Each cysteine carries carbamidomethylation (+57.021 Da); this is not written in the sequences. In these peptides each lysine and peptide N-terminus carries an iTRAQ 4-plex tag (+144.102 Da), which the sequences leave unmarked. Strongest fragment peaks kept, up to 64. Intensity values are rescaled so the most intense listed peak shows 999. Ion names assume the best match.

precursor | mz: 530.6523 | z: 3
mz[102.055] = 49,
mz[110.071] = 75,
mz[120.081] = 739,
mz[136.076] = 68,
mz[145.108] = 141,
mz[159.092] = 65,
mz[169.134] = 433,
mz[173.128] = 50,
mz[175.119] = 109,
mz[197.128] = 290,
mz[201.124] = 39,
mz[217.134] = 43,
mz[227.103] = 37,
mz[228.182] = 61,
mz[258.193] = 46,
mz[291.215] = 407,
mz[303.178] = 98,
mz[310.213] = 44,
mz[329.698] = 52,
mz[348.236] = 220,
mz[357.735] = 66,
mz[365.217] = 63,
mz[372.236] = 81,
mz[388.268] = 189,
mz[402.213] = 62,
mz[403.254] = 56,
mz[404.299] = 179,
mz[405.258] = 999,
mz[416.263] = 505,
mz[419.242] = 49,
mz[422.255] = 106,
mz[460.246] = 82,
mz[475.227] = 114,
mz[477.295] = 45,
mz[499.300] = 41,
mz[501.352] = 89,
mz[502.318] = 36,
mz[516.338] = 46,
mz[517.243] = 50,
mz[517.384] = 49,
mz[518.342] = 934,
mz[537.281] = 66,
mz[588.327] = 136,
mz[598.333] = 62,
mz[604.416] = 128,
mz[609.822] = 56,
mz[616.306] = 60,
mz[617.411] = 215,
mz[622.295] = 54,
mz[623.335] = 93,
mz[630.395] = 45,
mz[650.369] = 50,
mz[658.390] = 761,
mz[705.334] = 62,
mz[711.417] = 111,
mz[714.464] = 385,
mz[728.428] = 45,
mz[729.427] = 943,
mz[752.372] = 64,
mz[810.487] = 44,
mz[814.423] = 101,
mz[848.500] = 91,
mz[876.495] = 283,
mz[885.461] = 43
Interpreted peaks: imm(E) (102.06) | imm(F) (120.08) | cleaved tag (145.11) | internal PV-CO (169.13) | internal PV (197.13) | y_1 (291.22) | b_2 (303.18) | internal PVL (310.21) | y_2 (348.24) | y_6²⁺ (357.74) | a_3 (388.27) | y_3 (405.26) | b_3 (416.26) | y_4 (518.34) | y_5 (617.41) | a_5 (630.40) | b_5 (658.39) | b_6-H2O (711.42) | y_6 (714.46) | b_6 (729.43) | a_7 (848.50) | b_7 (876.50)
Interpretation: GTLIEAFPVLGGK 0.99
Formula: C69[13C]6H124N16[15N]2O19 | Theoretical neutral mass: 1588.9432 Da | Intensity explained: 74% | Backbone bonds with an ion: 10 of 12 | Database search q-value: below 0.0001 | Source protein: Tripeptidyl-peptidase 2 (Tpp2, Q64514) | Protein positions: 716-728 | Organism: Mus musculus | Precursor neutral mass: 1588.935 Da | Residues whose order the peaks leave open: G1-T2, I4-E5

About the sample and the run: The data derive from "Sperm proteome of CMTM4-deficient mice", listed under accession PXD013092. Material from Mus musculus was analysed. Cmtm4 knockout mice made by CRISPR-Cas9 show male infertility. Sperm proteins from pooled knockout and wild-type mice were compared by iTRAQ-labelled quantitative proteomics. Experimental condition: material: sperm; itraq mix: Cmtm4 knockout and wild type. Proteins were subjected to digestion with trypsin. The instrument used was Q Exactive.